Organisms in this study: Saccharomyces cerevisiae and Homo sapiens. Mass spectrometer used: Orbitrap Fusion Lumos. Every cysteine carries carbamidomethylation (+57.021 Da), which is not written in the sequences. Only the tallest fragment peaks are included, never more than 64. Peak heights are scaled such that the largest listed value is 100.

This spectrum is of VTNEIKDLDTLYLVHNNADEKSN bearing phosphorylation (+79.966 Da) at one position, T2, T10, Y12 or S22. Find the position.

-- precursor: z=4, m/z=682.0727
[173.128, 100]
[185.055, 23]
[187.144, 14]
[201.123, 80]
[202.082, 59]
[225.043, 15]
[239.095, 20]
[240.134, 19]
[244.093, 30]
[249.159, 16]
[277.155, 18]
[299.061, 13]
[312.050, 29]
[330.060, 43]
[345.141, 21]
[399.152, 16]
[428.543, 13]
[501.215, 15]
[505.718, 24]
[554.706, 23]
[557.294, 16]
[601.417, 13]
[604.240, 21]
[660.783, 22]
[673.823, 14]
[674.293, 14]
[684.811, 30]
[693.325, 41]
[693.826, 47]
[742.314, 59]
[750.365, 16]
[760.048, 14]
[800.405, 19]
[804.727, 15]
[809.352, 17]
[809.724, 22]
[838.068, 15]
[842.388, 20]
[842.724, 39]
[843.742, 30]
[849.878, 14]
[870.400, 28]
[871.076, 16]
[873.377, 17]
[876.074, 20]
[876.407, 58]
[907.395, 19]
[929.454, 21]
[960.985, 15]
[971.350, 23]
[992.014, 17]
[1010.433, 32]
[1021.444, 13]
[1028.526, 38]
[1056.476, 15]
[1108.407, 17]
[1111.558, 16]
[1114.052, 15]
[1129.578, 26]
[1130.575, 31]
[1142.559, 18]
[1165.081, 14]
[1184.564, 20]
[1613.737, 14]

What is seen for y9²⁺ at 554.706, y11²⁺ at 660.783 and y8 at 971.350 fits S22 and does not fit Y12. ion(s): y9²⁺ at 554.706, y12²⁺ at 742.314 and b10 at 1129.578 | fits: S22 | does not fit: T10. Localization to S22 is in line with b2 at 201.123, y12²⁺ at 742.314 and b9 at 1028.526; localization to T2 is not. The modification resides on S22; written in full, VTNEIKDLDTLYLVHNNADEKS(ph)N.

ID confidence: almost certain
Ions assigned: 173.128 is a2, 201.123 is b2, 202.082 is y2-H3PO4, 742.314 is y12²⁺, 876.407 is y22³⁺ isotope, 693.826 is y12-H3PO4²⁺ isotope, 693.325 is y12-H3PO4²⁺, 842.724 is y21³⁺ isotope, 1028.526 is b9, 1010.433 is y9-H3PO4, 1130.575 is b10 isotope, 244.093 is internal NE, 1129.578 is b10, 505.718 is y9-H3PO4²⁺, 554.706 is y9²⁺, 971.350 is y8, 660.783 is y11²⁺, 345.141 is internal TNE, 604.240 is y10²⁺, 876.074 is y22³⁺, 842.388 is y21³⁺, 277.155 is internal LY, 992.014 is b17²⁺, 873.377 is y8-H3PO4, 1108.407 is y9, 557.294 is b5, 1111.558 is b10-H2O, 249.159 is internal LY-CO